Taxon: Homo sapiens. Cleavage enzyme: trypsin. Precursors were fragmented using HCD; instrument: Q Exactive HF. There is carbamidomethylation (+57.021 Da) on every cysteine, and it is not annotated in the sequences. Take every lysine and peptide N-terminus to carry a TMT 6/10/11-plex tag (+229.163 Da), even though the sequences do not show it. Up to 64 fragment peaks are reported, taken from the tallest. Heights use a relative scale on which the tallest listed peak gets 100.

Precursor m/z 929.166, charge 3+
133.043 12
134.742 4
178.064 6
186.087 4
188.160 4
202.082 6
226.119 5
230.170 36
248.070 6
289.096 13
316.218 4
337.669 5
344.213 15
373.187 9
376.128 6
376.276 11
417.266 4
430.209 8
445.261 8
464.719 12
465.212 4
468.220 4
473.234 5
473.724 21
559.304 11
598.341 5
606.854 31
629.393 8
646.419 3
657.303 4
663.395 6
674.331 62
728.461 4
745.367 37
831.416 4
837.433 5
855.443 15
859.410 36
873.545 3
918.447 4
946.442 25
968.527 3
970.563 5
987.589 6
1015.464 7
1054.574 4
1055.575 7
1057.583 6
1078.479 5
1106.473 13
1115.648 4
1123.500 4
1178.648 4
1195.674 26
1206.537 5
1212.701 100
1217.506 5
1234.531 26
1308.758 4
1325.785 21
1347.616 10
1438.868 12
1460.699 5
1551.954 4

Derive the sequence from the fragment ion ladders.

The uncharged mass of the precursor at m/z 929.166 (3+) is 2784.476 Da.

Reading from the C-terminal end, the y series starts at water plus a proton (19.018):
y1 376.276: +357.258 = K(+229.16)
y3 646.419: +270.143 = possibly N + R (order not shown)
y5 873.545: +227.126 = possibly A + R, or L/I + N, or Q + V (order not shown)
y6 987.589: +114.044 = N
y7 1115.648: +128.059 = Q
y8 1212.701: +97.053 = P
y9 1325.785: +113.084 = L/I
y10 1438.868: +113.083 = L/I
y11 1551.954: +113.086 = L/I
From the last y ion to the whole peptide (MH+): 1233.53 = an unresolved gap

b ladder from the N-terminus, baseline proton = 1.007:
b1 344.213: +343.206 = N with the terminal +229.16
b2 445.261: +101.048 = T
b3 559.304: +114.043 = N
b4 674.331: +115.027 = D
b5 745.367: +71.036 = A
b6 859.410: +114.043 = N
b7 946.442: +87.032 = S
b8 1106.473: +160.031 = C(+57.02)
b9 1234.531: +128.058 = Q
b10 1347.616: +113.085 = L/I
b11 1460.699: +113.083 = L/I

What the steps support is NTNDANSCQLLLPQN<227.126><270.143>K; they leave the rest open. Leu and Ile weigh the same, so both are written L.

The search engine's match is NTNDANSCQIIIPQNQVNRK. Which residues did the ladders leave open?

227.126 = QV (calculated 227.127)
270.143 = NR (calculated 270.144)
The whole peptide comes to 2784.471 Da, against 2784.476 measured.

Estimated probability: 0.99
Ion assignments: y1 at 376.276 | y3 at 646.419 | y5 at 873.545 | y6 at 987.589 | y7 at 1115.648 | y8 at 1212.701 | y8++ at 606.854 | y9 at 1325.785 | y9++ at 663.395 | y10 at 1438.868 | y11 at 1551.954 | b1 at 344.213 | b2 at 445.261 | b3 at 559.304 | b4 at 674.331 | b5 at 745.367 | b6 at 859.410 | b7 at 946.442 | b8 at 1106.473 | b9 at 1234.531 | b10 at 1347.616 | b11 at 1460.699 | y3-NH3 at 629.393 | y4-NH3 at 728.461 | y6-NH3 at 970.563 | y8-NH3 at 1195.674 | y8-NH3++ at 598.341 | y9-NH3 at 1308.758 | b4-NH3 at 657.303 | b9-NH3 at 1217.506 | a1 at 316.218 | a2 at 417.266 | a6 at 831.416 | a7 at 918.447 | a8 at 1078.479 | a9 at 1206.537 | int AN at 186.087 | int NS at 202.082 | int PQ at 226.119 | int SC at 248.070 | int CQ at 289.096 | int SCQ at 376.128 | int PQNQ at 468.220 | imm(C(cam)) at 133.043 | intact tag at 230.170